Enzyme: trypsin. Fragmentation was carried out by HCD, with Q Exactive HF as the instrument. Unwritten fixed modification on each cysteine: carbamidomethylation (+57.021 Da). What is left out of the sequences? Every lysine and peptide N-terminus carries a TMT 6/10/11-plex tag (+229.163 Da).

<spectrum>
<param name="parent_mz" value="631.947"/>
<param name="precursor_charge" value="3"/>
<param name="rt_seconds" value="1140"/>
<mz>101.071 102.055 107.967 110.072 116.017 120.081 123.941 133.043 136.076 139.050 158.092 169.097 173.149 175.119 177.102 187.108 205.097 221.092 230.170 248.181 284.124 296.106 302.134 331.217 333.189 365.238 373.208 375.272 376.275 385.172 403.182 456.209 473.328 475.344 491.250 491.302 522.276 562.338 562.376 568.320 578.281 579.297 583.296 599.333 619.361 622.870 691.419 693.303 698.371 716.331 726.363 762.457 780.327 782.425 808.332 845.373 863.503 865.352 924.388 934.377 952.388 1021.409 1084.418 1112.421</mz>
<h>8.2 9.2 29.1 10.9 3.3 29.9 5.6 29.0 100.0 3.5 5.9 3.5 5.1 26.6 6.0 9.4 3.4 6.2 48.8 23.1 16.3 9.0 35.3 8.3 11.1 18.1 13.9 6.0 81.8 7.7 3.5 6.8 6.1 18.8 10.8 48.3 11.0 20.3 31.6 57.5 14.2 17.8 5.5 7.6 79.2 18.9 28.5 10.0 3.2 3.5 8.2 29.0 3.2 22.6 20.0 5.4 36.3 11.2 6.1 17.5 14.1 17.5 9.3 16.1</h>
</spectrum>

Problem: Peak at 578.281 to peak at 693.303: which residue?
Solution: The peaks are 115.022 apart, matching asparagine (N) with deamidation with residue mass 115.027.

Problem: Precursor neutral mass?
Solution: First m/z − 1.00728, then × 3: 1892.819 Da.

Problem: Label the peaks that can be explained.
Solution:
m/z 376.275: y1 +K
m/z 491.302: y2 +D
m/z 562.338: y3 +A
m/z 619.361: y4 +G
m/z 782.425: y5 +Y
m/z 331.217: b1 +T
m/z 491.250: b2 +C
m/z 578.281: b3 +S
m/z 693.303: b4 +N(deam)
m/z 808.332: b5 +D
m/z 865.352: b6 +G
m/z 952.388: b7 +S
m/z 1112.421: b8 +C
m/z 934.377: b7-H2O
m/z 924.388: a7
m/z 1084.418: a8
m/z 133.043: C(cam) immonium
m/z 136.076: Y immonium
m/z 230.170: intact tag

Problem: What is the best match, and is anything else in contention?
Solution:
1. TCSN(deam)DGSCYGADK	confident, 99%

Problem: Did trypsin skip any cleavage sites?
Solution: It has none.

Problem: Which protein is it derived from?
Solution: Crustin (C5MTC7), residues 73 to 85.

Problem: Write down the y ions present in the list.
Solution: y1, y2, y3, y4 and y5.

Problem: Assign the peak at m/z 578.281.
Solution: The ion at m/z 578.281 is b3, corresponding to the first 3 residues (TCS), charge 1+.